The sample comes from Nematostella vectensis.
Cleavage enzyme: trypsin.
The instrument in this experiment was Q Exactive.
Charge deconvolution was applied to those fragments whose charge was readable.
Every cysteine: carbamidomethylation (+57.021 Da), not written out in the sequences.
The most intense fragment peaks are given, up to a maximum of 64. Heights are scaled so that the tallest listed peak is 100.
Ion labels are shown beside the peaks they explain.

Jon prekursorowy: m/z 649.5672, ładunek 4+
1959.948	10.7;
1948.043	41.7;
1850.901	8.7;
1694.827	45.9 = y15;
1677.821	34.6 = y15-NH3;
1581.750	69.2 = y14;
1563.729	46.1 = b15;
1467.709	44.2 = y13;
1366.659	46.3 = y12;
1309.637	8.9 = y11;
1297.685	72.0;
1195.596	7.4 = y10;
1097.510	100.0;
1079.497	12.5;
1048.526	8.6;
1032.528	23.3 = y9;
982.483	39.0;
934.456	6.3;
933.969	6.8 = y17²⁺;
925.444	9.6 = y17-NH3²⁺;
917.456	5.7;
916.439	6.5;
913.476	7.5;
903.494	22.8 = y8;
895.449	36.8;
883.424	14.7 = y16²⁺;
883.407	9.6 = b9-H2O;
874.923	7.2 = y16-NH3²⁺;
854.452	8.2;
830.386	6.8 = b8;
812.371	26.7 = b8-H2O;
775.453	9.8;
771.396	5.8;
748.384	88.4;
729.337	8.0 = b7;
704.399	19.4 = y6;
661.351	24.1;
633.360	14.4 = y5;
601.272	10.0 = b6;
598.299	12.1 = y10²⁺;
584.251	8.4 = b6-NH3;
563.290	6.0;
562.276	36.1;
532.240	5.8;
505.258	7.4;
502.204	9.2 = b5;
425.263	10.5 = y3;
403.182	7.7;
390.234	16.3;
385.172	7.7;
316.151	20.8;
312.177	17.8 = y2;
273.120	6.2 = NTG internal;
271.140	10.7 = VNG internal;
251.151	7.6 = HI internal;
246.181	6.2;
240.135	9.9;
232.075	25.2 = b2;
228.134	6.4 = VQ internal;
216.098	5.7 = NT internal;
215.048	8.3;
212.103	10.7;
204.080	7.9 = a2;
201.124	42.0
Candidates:
#1 ACVNGVQTALNTGNYEQAAAHIHR	99%
Modified residues: only the fixed ones
Precursor mass error: -0.4 ppm
Backbone bonds with an ion: 17 of 23
From protein: Conserved oligomeric Golgi complex subunit 4 (NEMVEDRAFT_v1g161387, A7RPW3)
Location: 111-134
Measured neutral mass: 2594.240 Da